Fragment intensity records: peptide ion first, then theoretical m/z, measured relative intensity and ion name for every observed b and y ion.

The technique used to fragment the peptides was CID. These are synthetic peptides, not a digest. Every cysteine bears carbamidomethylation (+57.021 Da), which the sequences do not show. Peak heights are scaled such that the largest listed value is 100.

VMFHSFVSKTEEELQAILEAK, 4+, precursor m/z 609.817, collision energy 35
218.150	5	y2
231.116	1	b2
287.184	3	y5(2+)
322.703	3	y6(2+)
347.193	7	y3
355.185	1	b9(3+)
375.176	1	b6(2+)
386.732	11	y7(2+)
388.867	1	b10(3+)
424.710	2	b7(2+)
431.881	1	b11(3+)
443.274	5	y8(2+)
460.277	30	y4
468.226	1	b8(2+)
501.275	1	y13(3+)
507.795	1	y9(2+)
515.244	1	b4
517.910	13	b13(3+)
530.286	1	y14(3+)
532.273	1	b9(2+)
555.604	45	b14(3+)
563.309	1	y15(3+)
572.316	1	y10(2+)
573.361	32	y5
582.797	2	b10(2+)
598.291	59	b15(3+)
602.276	1	b5
621.970	25	b16(3+)
641.342	1	y17(3+)
644.398	57	y6
647.318	3	b11(2+)
659.664	15	b17(3+)
687.028	1	y18(3+)
687.362	1	y12(2+)
697.359	9	b18(3+)
711.840	4	b12(2+)
736.051	18	y19(3+)
740.373	7	b19(3+)
749.344	1	b6
751.409	1	y13(2+)
764.052	5	b20(3+)
772.456	27	y7
776.361	100	b13(2+)
794.925	2	y14(2+)
832.903	44	b14(2+)
844.459	1	y15(2+)
848.412	3	b7
885.540	1	y8
896.932	36	b15(2+)
932.451	37	b16(2+)
935.444	1	b8
961.509	1	y17(2+)
988.993	11	b17(2+)
1045.535	1	b18(2+)
1063.539	1	b9
1103.573	1	y19(2+)
1145.575	1	b20(2+)
1551.715	1	b13

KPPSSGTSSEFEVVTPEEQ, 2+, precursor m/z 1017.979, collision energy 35
323.208	1	b3
405.162	1	y3
410.240	1	b4
415.206	1	b9(2+)
497.272	1	b5
502.214	79	y4
554.293	1	b6
603.262	61	y5
617.783	1	b12(2+)
655.341	2	b7
667.317	1	b13(2+)
702.330	11	y6
742.373	2	b8
767.375	1	b15(2+)
801.399	10	y7
815.902	1	b16(2+)
829.405	2	b9
880.423	3	b17(2+)
930.441	4	y8
944.944	25	b18(2+)
958.448	5	b10
1077.510	2	y9
1105.516	5	b11
1206.552	2	y10
1234.559	15	b12
1293.584	1	y11
1333.627	29	b13
1380.617	1	y12
1432.695	100	b14
1481.664	1	y13
1533.743	96	b15
1538.686	1	y14
1625.718	1	y15
1630.796	1	b16
1712.750	1	y16
1759.839	3	b17
1809.802	1	y17
1888.881	1	b18

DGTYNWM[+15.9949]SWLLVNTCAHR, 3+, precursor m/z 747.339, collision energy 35
272.126	1	y4(2+)
274.103	7	b3
312.178	2	y2
379.672	2	y6(2+)
383.215	1	y3
429.206	4	y7(2+)
437.167	3	b4
485.748	5	y8(2+)
542.290	3	y9(2+)
543.246	4	y4
551.210	5	b5
635.330	9	y10(2+)
644.293	5	y5
678.846	19	y11(2+)
737.289	3	b6
752.363	6	y12(2+)
758.336	9	y6
845.403	68	y13(2+)
857.405	8	y7
884.324	3	b7
902.424	100	y14(2+)
970.489	7	y8
971.356	5	b8
983.956	99	y15(2+)
1033.448	3	b17(2+)
1034.480	8	y16(2+)
1062.991	1	y17(2+)
1083.573	2	y9
1157.436	1	b9
1269.652	1	y10
1270.520	1	b10
1356.684	1	y11
1383.604	1	b11
1482.672	1	b12
1503.719	1	y12